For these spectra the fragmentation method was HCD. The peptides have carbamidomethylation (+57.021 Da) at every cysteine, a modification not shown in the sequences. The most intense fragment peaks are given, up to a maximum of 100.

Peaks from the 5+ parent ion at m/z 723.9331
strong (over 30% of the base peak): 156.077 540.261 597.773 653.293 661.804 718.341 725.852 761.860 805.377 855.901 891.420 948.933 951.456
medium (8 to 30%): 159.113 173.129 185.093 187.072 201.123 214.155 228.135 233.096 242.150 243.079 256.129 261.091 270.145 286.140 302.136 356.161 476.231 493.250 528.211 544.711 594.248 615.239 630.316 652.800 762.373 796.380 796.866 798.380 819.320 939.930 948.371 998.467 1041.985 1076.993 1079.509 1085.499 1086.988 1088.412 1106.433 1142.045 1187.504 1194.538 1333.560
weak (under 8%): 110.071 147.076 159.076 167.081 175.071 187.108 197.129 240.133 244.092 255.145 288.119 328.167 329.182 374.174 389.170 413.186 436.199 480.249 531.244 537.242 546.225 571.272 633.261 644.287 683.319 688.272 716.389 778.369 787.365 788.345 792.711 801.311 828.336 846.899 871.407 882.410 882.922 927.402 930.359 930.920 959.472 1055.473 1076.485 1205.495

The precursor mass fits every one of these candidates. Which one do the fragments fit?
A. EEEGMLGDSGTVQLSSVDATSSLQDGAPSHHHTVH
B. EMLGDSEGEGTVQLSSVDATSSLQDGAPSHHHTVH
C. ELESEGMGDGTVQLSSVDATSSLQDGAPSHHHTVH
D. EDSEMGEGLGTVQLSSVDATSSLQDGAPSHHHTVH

Candidate B, EMLGDSEGEGTVQLSSVDATSSLQDGAPSHHHTVH. How many b and y ions match? 25 for A, 29 for B, 25 for C and 25 for D.

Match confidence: confident, 99%
Annotated peaks: 156.077: y1 | 255.145: y2 | 493.250: y4 | 630.316: y5 | 951.456: y8 | 476.231: y8++ | 1079.509: y10 | 540.261: y10++ | 1194.538: y11 | 597.773: y11++ | 661.804: y12++ | 718.341: y13++ | 761.860: y14++ | 805.377: y15++ | 855.901: y16++ | 891.420: y17++ | 948.933: y18++ | 998.467: y19++ | 1041.985: y20++ | 1085.499: y21++ | 1142.045: y22++ | 261.091: b2 | 374.174: b3 | 546.225: b5 | 633.261: b6 | 819.320: b8 | 1106.433: b11 | 1205.495: b12 | 1333.560: b13 | 652.800: y12-H2O++ | 653.293: y12-NH3++ | 796.380: y15-H2O++ | 796.866: y15-NH3++ | 846.899: y16-H2O++ | 882.410: y17-H2O++ | 939.930: y18-H2O++ | 1076.485: y21-H2O++ | 1076.993: y21-NH3++ | 243.079: b2-H2O | 356.161: b3-H2O | 413.186: b4-H2O | 528.211: b5-H2O | 615.239: b6-H2O | 801.311: b8-H2O | 930.359: b9-H2O | 1088.412: b11-H2O | 233.096: a2 | 147.076: internal SS-CO | 159.076: internal GT | 159.113: internal SV-CO | 167.081: internal PS-H2O | 173.129: internal TV-CO | 175.071: internal SS | 185.093: internal PS | 187.072: internal EG | 187.108: internal SV | 201.123: internal TV | 214.155: internal QL-CO | 228.135: internal VQ | 242.150: internal QL | 244.092: internal QD | 256.129: internal APS | 286.140: internal LGD | 288.119: internal EGT | 302.136: internal SVD | 329.182: internal TVQ | 389.170: internal SSVD | 110.071: immonium H